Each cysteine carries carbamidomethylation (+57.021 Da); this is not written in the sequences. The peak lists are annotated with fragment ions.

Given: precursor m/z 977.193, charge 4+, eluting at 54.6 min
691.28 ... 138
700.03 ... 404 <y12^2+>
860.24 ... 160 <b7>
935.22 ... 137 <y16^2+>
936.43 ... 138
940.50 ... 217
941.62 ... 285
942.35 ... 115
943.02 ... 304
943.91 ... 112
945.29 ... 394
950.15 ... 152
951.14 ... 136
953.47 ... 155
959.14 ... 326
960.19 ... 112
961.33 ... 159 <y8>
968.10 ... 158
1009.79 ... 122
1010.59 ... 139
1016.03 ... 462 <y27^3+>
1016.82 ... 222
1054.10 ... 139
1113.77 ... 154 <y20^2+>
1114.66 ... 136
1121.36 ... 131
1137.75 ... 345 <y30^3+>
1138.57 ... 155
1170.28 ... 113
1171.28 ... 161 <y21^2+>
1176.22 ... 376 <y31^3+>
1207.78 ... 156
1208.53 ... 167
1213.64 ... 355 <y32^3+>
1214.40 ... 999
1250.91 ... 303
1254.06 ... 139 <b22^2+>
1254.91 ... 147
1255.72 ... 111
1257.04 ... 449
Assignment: HEIDSYDDRFQSADATGQELLDGNHEASEEIREK via the M+1 peak (prob. 75%); else another sequence or form (prob. 25%)
Observed mass: 3904.743 Da (M+1 peak)

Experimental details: Enzyme: trypsin. MS/MS fragmentation: CID. Low-resolution MS/MS; allow 0.5 m/z on fragment masses.